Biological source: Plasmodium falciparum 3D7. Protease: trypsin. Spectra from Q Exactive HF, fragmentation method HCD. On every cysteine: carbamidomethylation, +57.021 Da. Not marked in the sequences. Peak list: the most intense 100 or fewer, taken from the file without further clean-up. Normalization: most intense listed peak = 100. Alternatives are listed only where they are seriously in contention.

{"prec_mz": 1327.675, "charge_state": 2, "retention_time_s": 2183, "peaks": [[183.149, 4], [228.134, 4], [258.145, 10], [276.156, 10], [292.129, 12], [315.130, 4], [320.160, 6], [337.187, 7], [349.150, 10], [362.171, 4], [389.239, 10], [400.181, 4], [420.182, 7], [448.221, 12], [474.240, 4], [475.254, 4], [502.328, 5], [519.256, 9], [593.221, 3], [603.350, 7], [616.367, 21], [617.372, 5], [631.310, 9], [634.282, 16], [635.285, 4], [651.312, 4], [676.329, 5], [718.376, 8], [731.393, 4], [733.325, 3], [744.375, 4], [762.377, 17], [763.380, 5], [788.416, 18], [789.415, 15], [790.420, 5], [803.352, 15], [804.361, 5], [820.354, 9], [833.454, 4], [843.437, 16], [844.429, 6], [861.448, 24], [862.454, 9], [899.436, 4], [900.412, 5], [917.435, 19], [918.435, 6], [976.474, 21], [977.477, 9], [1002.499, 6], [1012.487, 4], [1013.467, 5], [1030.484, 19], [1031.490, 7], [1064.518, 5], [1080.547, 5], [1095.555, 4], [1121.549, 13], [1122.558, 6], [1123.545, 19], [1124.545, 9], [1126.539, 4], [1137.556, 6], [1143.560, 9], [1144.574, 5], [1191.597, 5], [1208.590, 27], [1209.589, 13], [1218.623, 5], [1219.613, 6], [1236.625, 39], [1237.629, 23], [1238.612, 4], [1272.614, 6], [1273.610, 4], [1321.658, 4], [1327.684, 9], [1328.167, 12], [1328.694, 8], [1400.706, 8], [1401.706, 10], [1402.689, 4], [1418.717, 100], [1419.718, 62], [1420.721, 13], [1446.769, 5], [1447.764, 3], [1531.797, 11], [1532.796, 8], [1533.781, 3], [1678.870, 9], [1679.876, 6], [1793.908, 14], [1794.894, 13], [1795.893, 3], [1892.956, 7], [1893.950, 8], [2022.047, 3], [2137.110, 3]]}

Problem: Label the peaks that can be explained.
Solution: y13 (1418.717) | y13 13C (1419.718) | b11 (1236.625) | y11 (1208.590) | b8 (861.448) | b11 13C (1237.629) | b9 (976.474) | y5 (616.367) | b10 (1123.545) | y7 (788.416) | b7 (762.377) | b8-H2O (843.437) | b6 (634.282) | y7 13C (789.415) | y16 (1793.908) | y10 (1121.549) | y13 13C2 (1420.721) | y11 13C (1209.589) | YQ internal (292.129) | b4 (448.221) | y14 (1531.797) | GYQ internal (349.150) | y13-NH3 (1401.706) | y3 (389.239) | y2-H2O (258.145) | y2 (276.156) | b10 13C (1124.545) | b8 13C (862.454) | PISGFE internal (631.310) | b5 (519.256) | b9 13C (977.477) | y15 (1678.870) | y17 13C (1893.950) | y13-H2O (1400.706) | y14 13C (1532.796) | y17 (1892.956) | y15 13C (1679.876) | y10 13C (1122.558) | b11-NH3 (1219.613) | b8-NH3 (844.429) | b3 (320.160) | b11-H2O (1218.623) | b13 (1446.769) | b7 13C (763.380) | y9 (1064.518) | y4 (502.328) | y5 13C (617.372) | y7 13C2 (790.420) | y20-NH3^2 (1095.555) | NL internal (228.134) | GDNL internal (400.181) | b7-H2O (744.375) | QAD internal (315.130) | a8 (833.454) | VDF internal (362.171) | y12 (1321.658) | y8-H2O (899.436) | VDFI internal (475.254) | b6 13C (635.285) | y6 (731.393) | b13 13C (1447.764)

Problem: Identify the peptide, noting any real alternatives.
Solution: {"VGYQADKVDFIPISGFEGDNLIEK": "confident"}

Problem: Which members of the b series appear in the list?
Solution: b3, b4, b5, b6, b7, b8, b9, b10, b11 and b13.

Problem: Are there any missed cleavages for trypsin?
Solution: 1 (after K7).

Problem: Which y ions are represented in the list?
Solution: y2, y3, y4, y5, y6, y7, y9, y10, y11, y12, y13, y14, y15, y16 and y17.